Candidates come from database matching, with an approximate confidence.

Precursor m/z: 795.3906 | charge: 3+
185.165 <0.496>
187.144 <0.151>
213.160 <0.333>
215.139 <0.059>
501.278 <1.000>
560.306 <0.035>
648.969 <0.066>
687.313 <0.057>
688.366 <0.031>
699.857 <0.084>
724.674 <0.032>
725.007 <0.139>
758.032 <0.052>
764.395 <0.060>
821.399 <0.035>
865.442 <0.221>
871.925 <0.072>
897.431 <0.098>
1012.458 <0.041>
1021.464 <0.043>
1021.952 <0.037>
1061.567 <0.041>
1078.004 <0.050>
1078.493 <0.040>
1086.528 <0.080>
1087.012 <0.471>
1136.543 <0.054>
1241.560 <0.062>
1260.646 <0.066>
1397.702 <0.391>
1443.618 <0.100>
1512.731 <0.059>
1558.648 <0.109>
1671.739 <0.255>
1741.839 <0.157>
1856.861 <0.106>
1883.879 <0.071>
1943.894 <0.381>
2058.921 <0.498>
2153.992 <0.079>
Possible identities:
- IVLDSDTQDHGGFNRLDPQTR | good, 90%
Modifications: none | Theoretical neutral mass: 2383.1516 Da | Precursor mass error: -0.7 ppm | Share of listed intensity explained: 59% | Bond coverage: 9 of 20 | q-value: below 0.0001 | Source protein: 1,4-alpha-glucan-branching enzyme (SMACR_04163, A0A8S8ZS78) | Species: Sordaria macrospora | Precursor neutral mass: 2383.150 Da | Order not fixed by the main ion series: I1-V2, T7-Q8, G11-D17, P18-R21
Assignments: 501.278 is y4, 1260.646 is y11, 1397.702 is y12, 1512.731 is y13, 1741.839 is y15, 1856.861 is y16, 1943.894 is y17, 2058.921 is y18, 724.674 is y19+++, 213.160 is b2, 1883.879 is b17, 2153.992 is y19-H2O, 185.165 is a2

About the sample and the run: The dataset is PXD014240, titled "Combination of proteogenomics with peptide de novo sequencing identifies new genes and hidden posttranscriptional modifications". Taxon: Sordaria macrospora. Recorded for this sample: strain: R19027 (wild type); genotype: wild type; genome: PRJNA391581; material: mycelium; time: 7 days; medium: BMM liquid medium; method: trypsin digestion, pH 8. Digestion of the proteins employed trypsin.